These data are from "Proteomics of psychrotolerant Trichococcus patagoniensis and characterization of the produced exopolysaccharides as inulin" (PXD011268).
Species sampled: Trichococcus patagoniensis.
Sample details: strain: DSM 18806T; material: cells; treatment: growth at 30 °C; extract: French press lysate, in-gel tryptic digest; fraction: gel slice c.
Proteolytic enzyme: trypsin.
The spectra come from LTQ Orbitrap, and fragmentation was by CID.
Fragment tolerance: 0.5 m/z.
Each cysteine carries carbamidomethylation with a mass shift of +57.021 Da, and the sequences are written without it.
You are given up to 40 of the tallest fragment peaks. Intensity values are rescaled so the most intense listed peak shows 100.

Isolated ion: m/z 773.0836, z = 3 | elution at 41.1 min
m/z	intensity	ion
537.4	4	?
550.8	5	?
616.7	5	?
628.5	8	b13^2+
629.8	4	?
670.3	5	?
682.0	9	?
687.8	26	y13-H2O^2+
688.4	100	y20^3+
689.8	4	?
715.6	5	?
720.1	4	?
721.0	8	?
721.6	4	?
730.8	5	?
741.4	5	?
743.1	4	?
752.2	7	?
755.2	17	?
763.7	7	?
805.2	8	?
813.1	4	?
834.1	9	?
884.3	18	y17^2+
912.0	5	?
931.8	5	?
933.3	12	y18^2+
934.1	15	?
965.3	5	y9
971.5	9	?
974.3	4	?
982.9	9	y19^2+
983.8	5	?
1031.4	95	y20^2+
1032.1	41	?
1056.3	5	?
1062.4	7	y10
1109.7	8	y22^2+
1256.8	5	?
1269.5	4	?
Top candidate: VGVPVVTSDAKSDPASVVYDALK
Probability correct: 90%
Lower-ranked matches: none
Molecular formula: C103H169N25O35
Monoisotopic mass: 2316.2213 Da
Bonds covered: 7 of 22
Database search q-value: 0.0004